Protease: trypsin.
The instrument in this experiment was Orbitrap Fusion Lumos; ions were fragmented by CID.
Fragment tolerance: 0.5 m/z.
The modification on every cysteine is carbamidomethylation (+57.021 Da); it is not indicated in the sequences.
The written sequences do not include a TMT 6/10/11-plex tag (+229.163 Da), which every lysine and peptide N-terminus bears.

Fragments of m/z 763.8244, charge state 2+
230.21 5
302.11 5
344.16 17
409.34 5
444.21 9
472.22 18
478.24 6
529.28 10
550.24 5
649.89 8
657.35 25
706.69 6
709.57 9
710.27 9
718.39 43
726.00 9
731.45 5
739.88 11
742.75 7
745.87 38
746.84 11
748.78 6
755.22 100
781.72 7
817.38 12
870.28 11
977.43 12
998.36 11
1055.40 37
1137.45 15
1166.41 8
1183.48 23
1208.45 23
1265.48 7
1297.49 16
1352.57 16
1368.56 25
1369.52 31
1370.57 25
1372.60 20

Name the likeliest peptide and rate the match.
NQGQCCCAGSR
Est. probability: 99%

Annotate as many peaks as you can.
302.11  y3-NH3
344.16  b1
444.21  a2
472.22  b2
529.28  b3
550.24  y5
657.35  b4
710.27  y6
755.22  precursor-H2O 2+
817.38  b5
870.28  y7
977.43  b6
998.36  y8
1055.40  y9
1137.45  b7
1166.41  y10-NH3
1183.48  y10
1208.45  b8
1265.48  b9
1352.57  b10

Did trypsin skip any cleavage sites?
No, none.

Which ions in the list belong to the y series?
y5, y6, y7, y8, y9 and y10.

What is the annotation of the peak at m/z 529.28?
The peak at m/z 529.28 comes from b3, that is, the first 3 residues (NQG), charge 1+.

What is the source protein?
Aldehyde dehydrogenase, mitochondrial (Aldh2, P11884), residues 316 to 326.